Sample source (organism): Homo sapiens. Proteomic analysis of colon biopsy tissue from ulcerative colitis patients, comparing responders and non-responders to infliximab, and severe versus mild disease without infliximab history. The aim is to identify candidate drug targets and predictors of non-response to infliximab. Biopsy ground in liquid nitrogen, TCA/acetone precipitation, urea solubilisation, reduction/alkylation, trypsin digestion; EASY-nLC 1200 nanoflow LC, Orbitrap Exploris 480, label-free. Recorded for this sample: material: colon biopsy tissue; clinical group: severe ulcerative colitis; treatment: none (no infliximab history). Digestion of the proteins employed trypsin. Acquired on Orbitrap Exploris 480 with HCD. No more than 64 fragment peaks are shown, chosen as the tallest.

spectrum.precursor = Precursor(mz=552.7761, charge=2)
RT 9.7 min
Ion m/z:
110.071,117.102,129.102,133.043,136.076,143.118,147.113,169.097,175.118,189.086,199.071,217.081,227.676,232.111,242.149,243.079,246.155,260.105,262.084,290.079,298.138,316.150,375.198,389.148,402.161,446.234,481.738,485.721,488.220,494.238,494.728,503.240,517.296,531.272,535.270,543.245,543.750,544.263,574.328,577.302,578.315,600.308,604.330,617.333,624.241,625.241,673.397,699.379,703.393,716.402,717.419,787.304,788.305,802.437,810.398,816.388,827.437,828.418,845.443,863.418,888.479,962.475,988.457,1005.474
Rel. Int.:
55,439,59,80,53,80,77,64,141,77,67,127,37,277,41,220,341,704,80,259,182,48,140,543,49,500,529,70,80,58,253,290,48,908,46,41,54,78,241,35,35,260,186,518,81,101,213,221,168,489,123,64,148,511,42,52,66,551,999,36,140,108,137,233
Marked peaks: 133.043 = immonium C(cam); 175.118 = y1+; 232.111 = a2+; 246.155 = y2+; 260.105 = b2+; 262.084 = int C(cam)E-CO; 290.079 = int C(cam)E; 375.198 = y3+; 389.148 = b3+; 446.234 = y4+; 488.220 = b4+; 494.238 = y8-H2O++; 494.728 = y8-NH3++; 503.240 = y8++; 544.263 = prec-NH3++; 600.308 = y5-NH3+; 617.333 = y5+; 699.379 = y6-NH3+; 716.402 = y6+; 827.437 = y7-H2O+; 828.418 = y7-NH3+; 845.443 = y7+; 988.457 = y8-NH3+; 1005.474 = y8+
Leading candidate: VC(cam)EVK(carb)AEAR - high
Modifications: carbamidomethylation on C2 and carbamylation on K5; Elemental formula: C44H77N15O16S; Mass error: -1.5 ppm; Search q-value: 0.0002; Source protein: IgGFc-binding protein (FCGBP, Q9Y6R7); Location: 5218-5226; Residues the ladder does not order: none